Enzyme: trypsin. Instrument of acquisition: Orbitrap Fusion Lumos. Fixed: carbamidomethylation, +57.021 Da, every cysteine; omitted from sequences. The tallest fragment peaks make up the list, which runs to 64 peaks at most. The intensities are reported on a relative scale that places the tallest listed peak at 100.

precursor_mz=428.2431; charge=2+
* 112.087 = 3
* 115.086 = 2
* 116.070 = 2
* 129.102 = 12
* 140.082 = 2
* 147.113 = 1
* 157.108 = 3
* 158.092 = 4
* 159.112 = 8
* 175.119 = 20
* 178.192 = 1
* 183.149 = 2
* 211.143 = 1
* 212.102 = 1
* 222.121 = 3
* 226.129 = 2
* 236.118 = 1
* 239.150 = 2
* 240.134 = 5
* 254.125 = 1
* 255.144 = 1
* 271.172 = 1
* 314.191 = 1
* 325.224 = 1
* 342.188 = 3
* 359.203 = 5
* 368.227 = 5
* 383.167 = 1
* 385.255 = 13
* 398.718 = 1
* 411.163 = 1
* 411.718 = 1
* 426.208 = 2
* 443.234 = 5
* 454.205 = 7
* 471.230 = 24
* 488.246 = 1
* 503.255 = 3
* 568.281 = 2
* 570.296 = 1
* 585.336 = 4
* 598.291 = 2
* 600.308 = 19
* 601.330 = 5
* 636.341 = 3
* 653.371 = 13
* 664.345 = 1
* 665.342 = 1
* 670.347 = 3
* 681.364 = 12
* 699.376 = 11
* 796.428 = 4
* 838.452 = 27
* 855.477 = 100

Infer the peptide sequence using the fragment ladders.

Converting the precursor at m/z 428.2431 (2+) to neutral mass gives 854.472 Da.

y fragments, read from the C-terminus, starting with one water and one proton (19.018):
y1 175.119: +156.101 = R
y3 385.255: +210.136 = tentatively L/I + P, order unknown
y(n) 699.376: +314.121 = tentatively Q + W, order unknown
Intact peptide (MH+) less the final y ion: 156.10 = R

From a start of one proton (1.007), the b ions read from the N-terminal end:
b(n) 342.188: +341.181 = unidentified residues
b(n) 471.230: +129.042 = E
b(n) 568.281: +97.051 = P
b(n) 681.364: +113.083 = L/I
From the end of the b ladder to the whole peptide (MH+, less water): 156.10 = R

Between the cleavages of b 342.188 and y 699.376, by the precursor mass: 185.08 = tentatively A + N, or G + Q, order unknown

That gives R{185.08}EPLR; these steps do not settle the rest. Read L as L or I.

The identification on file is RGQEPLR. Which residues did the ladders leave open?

Gap 185.08 -> GQ (185.080)
Whole peptide: calculated 854.472 Da, measured 854.472.

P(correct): 98%
Assigned peaks: 112.087 (imm(R-NH3)); 157.108 (y1-H2O); 158.092 (y1-NH3); 175.119 (y1); 236.118 (b4^2+); 271.172 (y2-NH3); 314.191 (a3); 342.188 (b3); 368.227 (y3-NH3); 385.255 (y3); 443.234 (a4); 454.205 (b4-NH3); 471.230 (b4); 568.281 (b5); 653.371 (a6); 664.345 (b6-NH3); 681.364 (b6); 699.376 (y6); 855.477 (parent)